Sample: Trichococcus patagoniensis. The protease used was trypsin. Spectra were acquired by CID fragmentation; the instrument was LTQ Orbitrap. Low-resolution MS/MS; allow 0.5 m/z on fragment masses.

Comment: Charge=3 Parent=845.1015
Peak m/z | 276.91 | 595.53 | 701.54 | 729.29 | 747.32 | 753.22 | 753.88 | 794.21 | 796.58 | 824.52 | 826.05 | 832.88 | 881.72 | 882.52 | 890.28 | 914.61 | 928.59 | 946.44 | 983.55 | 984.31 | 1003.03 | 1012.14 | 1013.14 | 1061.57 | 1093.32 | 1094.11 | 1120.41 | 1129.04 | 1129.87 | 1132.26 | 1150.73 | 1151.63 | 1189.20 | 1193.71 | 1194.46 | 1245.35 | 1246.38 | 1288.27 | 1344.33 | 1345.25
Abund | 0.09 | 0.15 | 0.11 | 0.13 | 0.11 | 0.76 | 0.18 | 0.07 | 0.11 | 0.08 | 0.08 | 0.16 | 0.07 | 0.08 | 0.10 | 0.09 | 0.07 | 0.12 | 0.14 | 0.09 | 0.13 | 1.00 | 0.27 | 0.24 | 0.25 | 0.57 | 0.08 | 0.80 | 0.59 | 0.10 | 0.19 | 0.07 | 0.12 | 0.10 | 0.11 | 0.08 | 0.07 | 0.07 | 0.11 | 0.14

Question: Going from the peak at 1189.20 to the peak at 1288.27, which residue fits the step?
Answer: A difference of 99.07 is observed; it matches valine (V), residue mass 99.07.

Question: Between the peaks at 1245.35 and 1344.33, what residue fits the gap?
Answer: The distance between the peaks is 98.98, which fits the residue mass of valine (V), 99.07.

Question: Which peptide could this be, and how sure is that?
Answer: FEAYGWQHILVKDGNDLEAISK
Confidence: 0.99

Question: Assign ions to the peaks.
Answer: 276.91 b2; 595.53 y11++; 701.54 y13++; 729.29 y19+++; 753.22 y20+++; 753.88 b6; 794.21 b13++; 826.05 y15++; 890.28 y16++; 946.44 y9; 983.55 y17++; 1003.03 y18-H2O++; 1012.14 y18++; 1093.32 y19++; 1094.11 b19++; 1129.04 y20++; 1132.26 b9; 1150.73 b20++; 1189.20 y11; 1194.46 b21++; 1245.35 b10; 1246.38 b10 M+1; 1288.27 y12; 1344.33 b11

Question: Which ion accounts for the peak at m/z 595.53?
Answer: m/z 595.53 represents y11++, namely the last 11 residues (KDGNDLEAISK), charge 2+.

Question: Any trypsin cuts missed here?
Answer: 1, on the C-terminal side of K12.

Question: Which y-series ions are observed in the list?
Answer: y9, y11, y12, y13, y15, y16, y17, y18, y19 and y20.